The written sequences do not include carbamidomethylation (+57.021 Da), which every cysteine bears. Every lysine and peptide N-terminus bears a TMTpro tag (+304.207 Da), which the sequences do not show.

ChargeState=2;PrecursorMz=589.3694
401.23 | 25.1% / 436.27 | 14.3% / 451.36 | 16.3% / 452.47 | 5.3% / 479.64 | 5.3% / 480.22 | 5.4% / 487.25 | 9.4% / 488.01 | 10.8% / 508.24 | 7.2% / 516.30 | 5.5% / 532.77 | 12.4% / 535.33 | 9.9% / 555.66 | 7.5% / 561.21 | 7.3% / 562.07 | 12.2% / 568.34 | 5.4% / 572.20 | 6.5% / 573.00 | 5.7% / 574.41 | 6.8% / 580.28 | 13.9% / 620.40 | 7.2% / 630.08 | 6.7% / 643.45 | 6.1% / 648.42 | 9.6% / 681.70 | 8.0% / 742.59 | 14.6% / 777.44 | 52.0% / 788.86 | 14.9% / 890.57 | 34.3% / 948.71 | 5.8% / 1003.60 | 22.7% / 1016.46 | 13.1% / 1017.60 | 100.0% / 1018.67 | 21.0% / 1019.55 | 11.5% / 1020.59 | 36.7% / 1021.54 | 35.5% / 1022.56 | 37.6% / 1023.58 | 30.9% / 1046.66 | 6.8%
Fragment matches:
m/z 777.44: b4+
m/z 890.57: b5+
m/z 401.23: y3+
m/z 1003.60: b6+
m/z 742.59: y6+
m/z 436.27: b1+
m/z 580.28: p-H2O++
m/z 535.33: b2+
m/z 648.42: b3+
m/z 620.40: a3+
m/z 643.45: y5+
Assignment: MVLELIR
Certainty: possible
Close rivals: MVLEIIR [possible]
The I/L forms fit the peaks equally well.

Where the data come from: Sampled organism(s): Mus musculus. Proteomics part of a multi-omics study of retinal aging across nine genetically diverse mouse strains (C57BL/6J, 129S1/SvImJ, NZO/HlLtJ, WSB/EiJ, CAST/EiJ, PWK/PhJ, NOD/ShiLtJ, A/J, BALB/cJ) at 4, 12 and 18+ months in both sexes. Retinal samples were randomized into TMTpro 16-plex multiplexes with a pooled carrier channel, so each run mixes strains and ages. The sample: material: retina; mixed conditions: nine mouse strains at 4, 12 and 18 months, both sexes, plus pooled carrier channel. Digestion of the proteins employed trypsin. Instrument: Orbitrap Eclipse (fragmentation by CID). Low-resolution MS/MS; allow 0.5 m/z on fragment masses.